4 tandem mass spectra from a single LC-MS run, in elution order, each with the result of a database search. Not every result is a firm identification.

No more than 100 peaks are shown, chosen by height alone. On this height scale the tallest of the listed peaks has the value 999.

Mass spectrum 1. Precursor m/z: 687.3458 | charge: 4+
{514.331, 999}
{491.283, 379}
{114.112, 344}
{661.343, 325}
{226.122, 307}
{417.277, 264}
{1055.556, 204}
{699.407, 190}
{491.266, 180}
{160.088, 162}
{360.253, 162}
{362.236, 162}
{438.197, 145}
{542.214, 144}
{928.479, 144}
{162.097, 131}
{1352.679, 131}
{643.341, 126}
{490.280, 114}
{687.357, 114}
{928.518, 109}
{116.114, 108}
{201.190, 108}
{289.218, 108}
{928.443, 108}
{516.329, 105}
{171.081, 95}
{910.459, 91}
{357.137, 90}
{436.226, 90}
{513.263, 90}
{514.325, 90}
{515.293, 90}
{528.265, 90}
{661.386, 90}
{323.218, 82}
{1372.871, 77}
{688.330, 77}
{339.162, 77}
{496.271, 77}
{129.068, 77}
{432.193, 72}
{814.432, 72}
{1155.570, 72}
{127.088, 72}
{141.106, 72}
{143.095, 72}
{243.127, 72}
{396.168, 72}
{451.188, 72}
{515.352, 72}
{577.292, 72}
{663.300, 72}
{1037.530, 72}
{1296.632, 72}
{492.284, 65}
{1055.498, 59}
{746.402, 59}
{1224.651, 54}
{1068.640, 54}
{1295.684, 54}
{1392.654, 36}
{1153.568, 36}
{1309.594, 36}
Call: unidentified

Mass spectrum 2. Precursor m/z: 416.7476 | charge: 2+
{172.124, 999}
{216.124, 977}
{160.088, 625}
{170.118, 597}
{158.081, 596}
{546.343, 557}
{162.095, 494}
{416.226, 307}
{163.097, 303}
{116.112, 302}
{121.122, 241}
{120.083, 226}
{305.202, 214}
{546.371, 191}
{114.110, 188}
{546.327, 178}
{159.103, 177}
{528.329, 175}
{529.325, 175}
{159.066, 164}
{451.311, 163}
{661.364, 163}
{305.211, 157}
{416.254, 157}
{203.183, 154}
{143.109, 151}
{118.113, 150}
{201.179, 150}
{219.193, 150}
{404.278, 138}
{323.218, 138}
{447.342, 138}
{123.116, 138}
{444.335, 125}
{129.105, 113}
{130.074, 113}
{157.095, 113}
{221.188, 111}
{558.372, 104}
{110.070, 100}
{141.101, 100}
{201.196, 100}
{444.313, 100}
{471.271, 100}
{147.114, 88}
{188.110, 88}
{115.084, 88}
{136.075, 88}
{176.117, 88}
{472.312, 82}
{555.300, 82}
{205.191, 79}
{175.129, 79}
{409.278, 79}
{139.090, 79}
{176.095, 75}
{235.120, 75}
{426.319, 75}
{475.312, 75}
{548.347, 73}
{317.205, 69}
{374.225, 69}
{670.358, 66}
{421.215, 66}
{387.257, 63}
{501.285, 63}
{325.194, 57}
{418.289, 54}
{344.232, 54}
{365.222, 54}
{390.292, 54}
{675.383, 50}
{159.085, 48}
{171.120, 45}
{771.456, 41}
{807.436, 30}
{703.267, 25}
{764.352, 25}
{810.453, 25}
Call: unidentified

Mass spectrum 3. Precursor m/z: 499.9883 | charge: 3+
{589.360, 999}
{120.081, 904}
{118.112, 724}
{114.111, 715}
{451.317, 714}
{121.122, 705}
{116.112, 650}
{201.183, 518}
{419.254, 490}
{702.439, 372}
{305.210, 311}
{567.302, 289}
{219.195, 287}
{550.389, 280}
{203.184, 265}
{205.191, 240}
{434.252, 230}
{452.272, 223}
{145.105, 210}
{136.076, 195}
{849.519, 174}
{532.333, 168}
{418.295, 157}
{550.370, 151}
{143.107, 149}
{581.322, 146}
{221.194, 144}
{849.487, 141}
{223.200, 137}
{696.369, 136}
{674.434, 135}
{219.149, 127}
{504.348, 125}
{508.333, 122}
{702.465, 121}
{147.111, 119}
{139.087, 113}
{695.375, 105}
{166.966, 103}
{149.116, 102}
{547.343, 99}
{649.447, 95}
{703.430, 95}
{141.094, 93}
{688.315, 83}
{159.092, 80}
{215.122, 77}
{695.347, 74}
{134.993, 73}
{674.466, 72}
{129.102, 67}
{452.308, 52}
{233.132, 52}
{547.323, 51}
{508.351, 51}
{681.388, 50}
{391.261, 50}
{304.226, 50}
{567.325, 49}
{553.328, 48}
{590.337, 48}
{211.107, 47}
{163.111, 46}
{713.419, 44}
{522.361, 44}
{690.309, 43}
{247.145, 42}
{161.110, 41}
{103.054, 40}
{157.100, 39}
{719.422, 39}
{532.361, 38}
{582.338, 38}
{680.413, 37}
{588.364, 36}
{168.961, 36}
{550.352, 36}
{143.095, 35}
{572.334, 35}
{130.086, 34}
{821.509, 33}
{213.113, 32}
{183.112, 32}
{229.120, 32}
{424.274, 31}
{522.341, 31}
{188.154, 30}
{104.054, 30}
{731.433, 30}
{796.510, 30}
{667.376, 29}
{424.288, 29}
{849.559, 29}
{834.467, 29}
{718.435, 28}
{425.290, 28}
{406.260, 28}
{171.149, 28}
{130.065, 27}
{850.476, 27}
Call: (itraq8)-NLGIFVVK(itraq8)
Confidence in the match: 0.95
Also possible: n/a
Fragment ions: y1 451.317; y2 550.389; y3 649.447; y4 796.510; b1 419.254; b2 532.333; b3 589.360; b4 702.439; b5 849.519; b3-NH3 572.334; a1 391.261; a2 504.348; whole tag 305.210; reporter 114.111; reporter 116.112; reporter 118.112; reporter 121.122

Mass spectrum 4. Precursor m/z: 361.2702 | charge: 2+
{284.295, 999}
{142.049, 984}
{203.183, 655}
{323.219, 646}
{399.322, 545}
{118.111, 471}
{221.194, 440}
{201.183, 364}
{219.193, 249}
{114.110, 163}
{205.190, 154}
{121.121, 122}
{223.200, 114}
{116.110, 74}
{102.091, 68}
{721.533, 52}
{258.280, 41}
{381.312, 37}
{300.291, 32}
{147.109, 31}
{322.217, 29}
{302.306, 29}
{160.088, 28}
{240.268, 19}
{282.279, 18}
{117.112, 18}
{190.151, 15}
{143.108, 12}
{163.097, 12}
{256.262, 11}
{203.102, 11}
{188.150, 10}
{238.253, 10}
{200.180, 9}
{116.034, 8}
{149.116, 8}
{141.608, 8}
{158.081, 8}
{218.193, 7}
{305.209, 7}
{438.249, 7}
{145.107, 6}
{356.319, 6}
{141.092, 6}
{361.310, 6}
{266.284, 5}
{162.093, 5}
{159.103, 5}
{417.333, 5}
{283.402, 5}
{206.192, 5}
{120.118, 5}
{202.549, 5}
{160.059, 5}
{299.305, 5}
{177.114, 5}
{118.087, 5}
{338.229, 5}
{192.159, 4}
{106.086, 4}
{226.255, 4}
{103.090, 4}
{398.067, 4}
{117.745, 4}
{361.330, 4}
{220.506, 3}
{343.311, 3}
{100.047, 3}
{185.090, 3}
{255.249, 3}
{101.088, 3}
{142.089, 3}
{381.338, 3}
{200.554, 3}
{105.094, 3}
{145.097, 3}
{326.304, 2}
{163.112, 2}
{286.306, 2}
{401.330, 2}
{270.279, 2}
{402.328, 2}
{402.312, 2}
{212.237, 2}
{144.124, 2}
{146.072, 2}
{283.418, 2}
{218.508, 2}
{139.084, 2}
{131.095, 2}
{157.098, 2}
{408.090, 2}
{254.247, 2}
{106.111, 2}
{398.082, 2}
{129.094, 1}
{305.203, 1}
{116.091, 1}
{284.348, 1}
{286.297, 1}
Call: not identified

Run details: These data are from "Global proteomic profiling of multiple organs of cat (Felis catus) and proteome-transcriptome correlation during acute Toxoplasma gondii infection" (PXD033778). Sample from Felis catus. Peptides were generated by digestion with trypsin. The instrument was TripleTOF 5600.